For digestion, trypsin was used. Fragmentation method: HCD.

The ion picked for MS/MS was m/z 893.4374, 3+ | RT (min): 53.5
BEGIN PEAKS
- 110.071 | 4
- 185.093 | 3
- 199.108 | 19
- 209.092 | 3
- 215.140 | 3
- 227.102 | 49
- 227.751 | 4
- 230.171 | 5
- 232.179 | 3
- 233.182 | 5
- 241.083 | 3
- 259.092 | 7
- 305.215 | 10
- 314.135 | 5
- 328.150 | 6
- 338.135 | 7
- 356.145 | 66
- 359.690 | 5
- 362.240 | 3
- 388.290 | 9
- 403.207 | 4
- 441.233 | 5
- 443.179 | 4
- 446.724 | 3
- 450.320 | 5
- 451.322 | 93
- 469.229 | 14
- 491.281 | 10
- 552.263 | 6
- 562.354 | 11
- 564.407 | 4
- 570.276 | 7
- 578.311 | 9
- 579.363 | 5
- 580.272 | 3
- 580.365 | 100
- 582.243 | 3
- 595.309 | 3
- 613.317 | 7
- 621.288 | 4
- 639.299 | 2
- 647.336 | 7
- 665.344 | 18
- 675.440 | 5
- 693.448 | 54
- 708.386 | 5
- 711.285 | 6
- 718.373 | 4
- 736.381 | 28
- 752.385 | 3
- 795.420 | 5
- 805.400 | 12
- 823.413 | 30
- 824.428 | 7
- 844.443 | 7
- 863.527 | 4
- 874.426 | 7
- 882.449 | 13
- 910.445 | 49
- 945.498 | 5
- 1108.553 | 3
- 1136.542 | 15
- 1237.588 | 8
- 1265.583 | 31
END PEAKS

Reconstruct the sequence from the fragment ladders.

The neutral mass calculated from the precursor m/z 893.4374 and charge 3+ is 2677.290 Da.

y ladder, starting at 19.018 for water plus a proton, read from the C-terminus:
y1 451.322: +432.304 = K(+304.21)
y2 580.365: +129.043 = E
y3 693.448: +113.083 = L/I
y4 844.443: +150.995 = C(+47.98)
y5 945.498: +101.055 = T
Gap from the last y ion to MH+: 1732.80 = a gap, left open

With a proton (1.007) as the starting point, the b ladder from the N-terminus reads:
b1 362.240: +361.233 = G with the terminal +304.21
b2 491.281: +129.041 = E
b3 578.311: +87.030 = S
b4 665.344: +87.033 = S
b5 736.381: +71.037 = A
b6 823.413: +87.032 = S
b7 910.445: +87.032 = S
b9 1136.542: +226.097 = a gap that may be E + P (this step gives no order)
b10 1265.583: +129.041 = E

Across the two ladders, b 1265.583 to the complement of y 945.498: 468.22 = a gap, left open

Putting the steps together: [TMTpro]-GESSASS[226.097]E[468.22]TC[Trioxidation]LEK[TMTpro]. This is not a full sequence. Any L could be I.

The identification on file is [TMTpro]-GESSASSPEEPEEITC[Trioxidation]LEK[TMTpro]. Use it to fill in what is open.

226.097 = PE (calculated 226.095)
468.22 = PEEI (calculated 468.222)
Its calculated mass is 2677.277 Da, and the precursor gives 2677.290.

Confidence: 90%
Interpreted peaks: internal-SP at 185.093 | internal-PE-CO at 199.108 | internal-PE-H2O at 209.092 | internal-IT at 215.140 | internal-PE at 227.102 | internal-EE-H2O at 241.083 | internal-EE at 259.092 | intact tag at 305.215 | internal-SPE at 314.135 | internal-PEE-H2O at 338.135 | internal-PEE at 356.145 | b1+ at 362.240 | internal-SPEE at 443.179 | y1+ at 451.322 | internal-PEEI at 469.229 | b2+ at 491.281 | y2-H2O+ at 562.354 | internal-PEEIT at 570.276 | b3+ at 578.311 | y2+ at 580.365 | internal-PEEPE at 582.243 | b4-H2O+ at 647.336 | b4+ at 665.344 | y3-H2O+ at 675.440 | y3+ at 693.448 | a5+ at 708.386 | internal-PEEPEE at 711.285 | b5-H2O+ at 718.373 | b5+ at 736.381 | a6+ at 795.420 | b6-H2O+ at 805.400 | b6+ at 823.413 | y4+ at 844.443 | a7+ at 882.449 | b7+ at 910.445 | y5+ at 945.498 | a9+ at 1108.553 | b9+ at 1136.542 | a10+ at 1237.588 | b10+ at 1265.583